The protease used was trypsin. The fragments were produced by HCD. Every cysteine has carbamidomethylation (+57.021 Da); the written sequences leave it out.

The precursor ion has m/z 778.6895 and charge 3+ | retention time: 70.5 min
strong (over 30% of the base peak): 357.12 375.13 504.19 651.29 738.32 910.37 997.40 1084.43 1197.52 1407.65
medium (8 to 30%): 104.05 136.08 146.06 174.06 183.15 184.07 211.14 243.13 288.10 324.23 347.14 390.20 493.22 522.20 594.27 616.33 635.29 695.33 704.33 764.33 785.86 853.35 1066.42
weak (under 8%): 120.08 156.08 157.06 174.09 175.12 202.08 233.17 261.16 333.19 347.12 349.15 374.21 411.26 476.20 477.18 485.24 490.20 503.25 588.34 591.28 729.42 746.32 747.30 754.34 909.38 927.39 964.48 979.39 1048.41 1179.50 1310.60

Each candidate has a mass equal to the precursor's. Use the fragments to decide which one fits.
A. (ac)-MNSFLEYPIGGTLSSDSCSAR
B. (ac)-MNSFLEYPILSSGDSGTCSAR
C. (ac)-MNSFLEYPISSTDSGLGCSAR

Choose B, (ac)-MNSFLEYPILSSGDSGTCSAR. Ion matches (b and y): 15 for A, 22 for B and 15 for C.

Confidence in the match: firm, 99%
Labelled peaks:
y1 +R: 175.12
y3 +SA: 333.19
y4 +C: 493.22
y5 +T: 594.27
y6 +G: 651.29
y7 +S: 738.32
y8 +D: 853.35
y9 +G: 910.37
y10 +S: 997.40
y11 +S: 1084.43
y12 +L: 1197.52
y13 +I: 1310.60
y14 +P: 1407.65
y14++: 704.33
y15++ +Y: 785.86
b1 +(ac)-M: 174.06
b2 +N: 288.10
b3 +S: 375.13
b4 +F: 522.20
b5 +L: 635.29
b6 +E: 764.33
b7 +Y: 927.39
y4-NH3: 476.20
y10-H2O: 979.39
y10-H2O++: 490.20
y11-H2O: 1066.42
y12-H2O: 1179.50
y14-H2O++: 695.33
b3-H2O: 357.12
b4-H2O: 504.19
b6-H2O: 746.32
b6-NH3: 747.30
b7-H2O: 909.38
a1: 146.06
a3: 347.14
internal-NS-CO: 174.09
internal-PI-CO: 183.15
internal-NS-H2O: 184.07
internal-NS: 202.08
internal-PI: 211.14
internal-FL-CO: 233.17
internal-LE: 243.13
internal-FL: 261.16
internal-PIL: 324.23
internal-SSGD: 347.12
internal-NSF: 349.15
internal-YPI: 374.21
internal-FLE: 390.20
internal-PILS: 411.26
internal-LEYP: 503.25
imm M: 104.05
imm F: 120.08
imm Y: 136.08